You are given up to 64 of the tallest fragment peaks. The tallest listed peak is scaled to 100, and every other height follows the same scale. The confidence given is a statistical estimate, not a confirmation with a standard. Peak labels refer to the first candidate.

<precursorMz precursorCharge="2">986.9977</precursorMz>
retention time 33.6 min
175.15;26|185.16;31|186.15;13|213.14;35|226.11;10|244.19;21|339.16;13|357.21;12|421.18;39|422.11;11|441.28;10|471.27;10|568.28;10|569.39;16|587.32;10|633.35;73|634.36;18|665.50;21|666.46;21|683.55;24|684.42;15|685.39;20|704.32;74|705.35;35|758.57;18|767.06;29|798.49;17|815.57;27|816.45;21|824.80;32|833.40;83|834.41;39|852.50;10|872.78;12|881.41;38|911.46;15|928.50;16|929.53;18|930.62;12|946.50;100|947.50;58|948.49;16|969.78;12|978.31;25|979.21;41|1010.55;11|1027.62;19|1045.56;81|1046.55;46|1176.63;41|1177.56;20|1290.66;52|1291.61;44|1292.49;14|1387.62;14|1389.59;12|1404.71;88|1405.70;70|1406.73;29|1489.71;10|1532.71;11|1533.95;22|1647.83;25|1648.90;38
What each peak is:
175.15: y1
185.16: a2
213.14: b2
421.18: y3
422.11: y3 isotope
441.28: b4
569.39: b5
633.35: y5
634.36: y5 isotope
665.50: b6-H2O
666.46: b6-NH3
683.55: b6
704.32: y6
705.35: y6 isotope
767.06: y13^2
824.80: y14^2
833.40: y7
834.41: y7 isotope
881.41: y15^2
911.46: b8-NH3
928.50: b8 or y8-H2O
929.53: y8-NH3
946.50: y8
947.50: y8 isotope
978.31: precursor-H2O^2
1010.55: b9-NH3
1027.62: b9
1045.56: y9
1046.55: y9 isotope
1176.63: y10
1177.56: y10 isotope
1290.66: y11
1291.61: y11 isotope
1387.62: y12-NH3
1404.71: y12
1405.70: y12 isotope
1532.71: y13
1647.83: y14
Assignment: LVLDKNNMVIEAPDMDR (99%)
PTMs: none
Monoisotopic mass: 1971.9758 Da
Explained intensity: 76%
Bond coverage: 13 of 16
Observed mass: 1971.981 Da

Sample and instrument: The sample: organism: enrichment culture (Acetobacterium wieringae and Comamonas sp.); material: cells; medium: H2/bicarbonate minimal medium; treatment: no isoprene; time: 10 days. Protein digestion was performed with trypsin. These are HCD spectra acquired on Orbitrap Fusion Lumos. Fragment m/z values are accurate only to about 0.5.